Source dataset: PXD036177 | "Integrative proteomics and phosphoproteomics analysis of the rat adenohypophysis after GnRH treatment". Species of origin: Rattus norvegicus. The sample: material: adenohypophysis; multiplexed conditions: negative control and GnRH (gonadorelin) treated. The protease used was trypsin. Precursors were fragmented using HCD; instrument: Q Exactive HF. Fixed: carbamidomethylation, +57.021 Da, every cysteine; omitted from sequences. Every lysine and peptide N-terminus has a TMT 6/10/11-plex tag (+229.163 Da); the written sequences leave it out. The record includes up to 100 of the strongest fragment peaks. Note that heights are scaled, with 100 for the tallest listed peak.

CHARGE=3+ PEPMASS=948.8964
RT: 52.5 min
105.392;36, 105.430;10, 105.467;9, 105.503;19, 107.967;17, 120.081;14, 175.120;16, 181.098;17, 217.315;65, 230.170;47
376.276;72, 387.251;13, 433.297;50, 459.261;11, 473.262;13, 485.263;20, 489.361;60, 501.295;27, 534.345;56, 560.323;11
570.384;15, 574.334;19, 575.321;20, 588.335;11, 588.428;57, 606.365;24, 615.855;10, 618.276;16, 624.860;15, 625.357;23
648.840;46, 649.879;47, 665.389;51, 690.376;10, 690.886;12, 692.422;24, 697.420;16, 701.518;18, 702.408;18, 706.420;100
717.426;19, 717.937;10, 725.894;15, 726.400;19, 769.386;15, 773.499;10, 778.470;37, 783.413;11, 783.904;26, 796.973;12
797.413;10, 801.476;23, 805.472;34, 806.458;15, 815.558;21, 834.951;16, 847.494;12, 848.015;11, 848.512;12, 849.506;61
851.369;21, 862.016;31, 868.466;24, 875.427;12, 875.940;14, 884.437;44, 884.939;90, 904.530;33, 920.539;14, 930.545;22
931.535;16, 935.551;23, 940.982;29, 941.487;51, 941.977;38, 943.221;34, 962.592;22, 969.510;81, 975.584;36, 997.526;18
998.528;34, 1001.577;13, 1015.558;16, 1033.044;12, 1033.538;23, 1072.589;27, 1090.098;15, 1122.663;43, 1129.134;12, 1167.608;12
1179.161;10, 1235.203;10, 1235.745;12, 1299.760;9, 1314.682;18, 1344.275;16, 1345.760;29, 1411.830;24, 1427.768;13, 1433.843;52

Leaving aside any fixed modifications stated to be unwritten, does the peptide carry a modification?
Modifications to report: none.

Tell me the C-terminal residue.
Lysine [K].

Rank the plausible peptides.
NEGNKPLSLPTIFCNIVLK [almost certain, 99%]

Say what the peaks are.
120.081 [F immonium], 230.170 [whole tag], 376.276 [y1], 459.261 [internal-PTIF], 473.262 [b2], 489.361 [y2], 501.295 [b5++], 588.428 [y3], 606.365 [b7++], 649.879 [b8++], 697.420 [b9-H2O++], 701.518 [y4], 706.420 [b9++], 717.426 [y10++], 805.472 [b11++], 815.558 [y5], 862.016 [b12++], 935.551 [b13++], 943.221 [precursor-NH3+++], 975.584 [y6], 1001.577 [b5], 1015.558 [b14++], 1072.589 [b15++], 1122.663 [y7], 1129.134 [b16++], 1235.203 [b18++], 1235.745 [y8], 1411.830 [b9], 1433.843 [y10]
Probably co-isolated: KADCTITMADSDLLALMTGK/3 at m/z 948.19, with 433.297 [y2], 534.345 [y3], 665.389 [y4], 773.499 [b3], 778.470 [y5], 849.506 [y6], 962.592 [y7]